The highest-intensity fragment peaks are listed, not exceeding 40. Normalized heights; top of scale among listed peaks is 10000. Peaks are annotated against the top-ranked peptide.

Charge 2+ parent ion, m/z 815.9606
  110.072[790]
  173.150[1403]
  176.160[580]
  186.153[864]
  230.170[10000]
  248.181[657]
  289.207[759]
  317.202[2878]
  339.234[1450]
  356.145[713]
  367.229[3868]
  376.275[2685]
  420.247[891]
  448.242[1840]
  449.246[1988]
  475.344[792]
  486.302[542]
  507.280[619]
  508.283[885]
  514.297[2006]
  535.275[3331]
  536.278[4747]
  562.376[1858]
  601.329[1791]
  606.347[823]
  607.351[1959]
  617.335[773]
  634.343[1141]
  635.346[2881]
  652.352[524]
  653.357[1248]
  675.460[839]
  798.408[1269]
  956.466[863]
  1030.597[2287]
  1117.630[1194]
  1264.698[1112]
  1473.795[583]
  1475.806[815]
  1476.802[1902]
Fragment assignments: imm(H) (110.07); tag ion (230.17); a1 (339.23); int(PEE) (356.15); b1 (367.23); y1 (376.28); y2 (475.34); a2 (486.30); b2 (514.30); b7^2 (535.28); y3 (562.38); b3 (601.33); y4 (675.46); b6 (956.47); y7 (1030.60); y8 (1117.63); y9 (1264.70)
Sequences that fit:
#1 [+229.1629]-HFSPEEISVK[+229.1629] [0.99]
Elemental formula: C69[13C]8H121N15[15N]2O21
Precursor mass error: -4.0 ppm
Explained intensity: 53%
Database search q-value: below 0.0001
From protein: Heat shock protein beta-6 (HSPB6, A0A3Q2HPI8)
Organism: Equus caballus
Neutral mass: 1629.907 Da
Residues whose order the peaks leave open: P4-E6

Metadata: The specimen is from Equus caballus. Snap-frozen gluteal muscle in RIPA buffer; FASP trypsin digest; C18 desalting; TMT10 labelling, pooled; OFFGEL fractionation into 12 fractions; EASY-nLC 1200 C18 nano-LC; Q Exactive HF-X, top 20 HCD. Recorded for this sample: strain: Warmblood; material: gluteus medius muscle; mixed groups: myofibrillar myopathy and control horses in one TMT10 set; extract: RIPA buffer protein extract, tryptic peptides. The proteins underwent trypsin digestion.